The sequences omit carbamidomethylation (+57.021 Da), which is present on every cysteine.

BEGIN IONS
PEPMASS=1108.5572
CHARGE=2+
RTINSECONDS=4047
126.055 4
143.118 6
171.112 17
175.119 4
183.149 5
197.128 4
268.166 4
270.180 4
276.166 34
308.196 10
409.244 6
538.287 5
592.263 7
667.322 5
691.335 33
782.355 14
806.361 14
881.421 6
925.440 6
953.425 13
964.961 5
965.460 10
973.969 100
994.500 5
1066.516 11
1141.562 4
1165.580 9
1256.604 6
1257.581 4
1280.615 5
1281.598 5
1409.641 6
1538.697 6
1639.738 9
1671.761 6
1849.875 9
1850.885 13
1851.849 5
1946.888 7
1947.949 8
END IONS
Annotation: 143.118 = a2; 171.112 = b2; 175.119 = y1; 197.128 = int. VP; 268.166 = int. AVP; 270.180 = b3; 276.166 = y2; 308.196 = int. PPL; 409.244 = int. PPLT; 538.287 = int. PPLTE; 592.263 = y5; 691.335 = y6; 806.361 = y7; 925.440 = y16^2; 953.425 = y8; 964.961 = y17-18^2; 965.460 = y17-17^2; 973.969 = y17^2; 1066.516 = y9; 1165.580 = y10; 1280.615 = y11; 1409.641 = y12; 1538.697 = y13; 1639.738 = y14; 1849.875 = y16; 1850.885 = y16 isotope
Match: VAVPPLTEEDVLFN(deam)VNSDTR
Probability correct: 99%
Mods: deamidation on N14
Elemental formula: C97H154N24O35
Precursor error: -0.4 ppm
Cleavages seen: 15 of 19
Source protein: Extracellular serine/threonine protein kinase FAM20C (FAM20C, Q8IXL6)
Observed mass: 2215.100 Da
Order taken from the database: V1-A2, P5-L6, N16-D18

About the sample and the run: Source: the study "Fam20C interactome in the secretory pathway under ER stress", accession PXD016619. The origin of the sample is Homo sapiens. Recorded for this sample: strain: HepG2; material: cells; genotype: FLAG-tagged Fam20C overexpression; extract: anti-FLAG immunoprecipitation, in-gel digest. Protease used: trypsin. MS instrument: Q Exactive | fragmentation: HCD.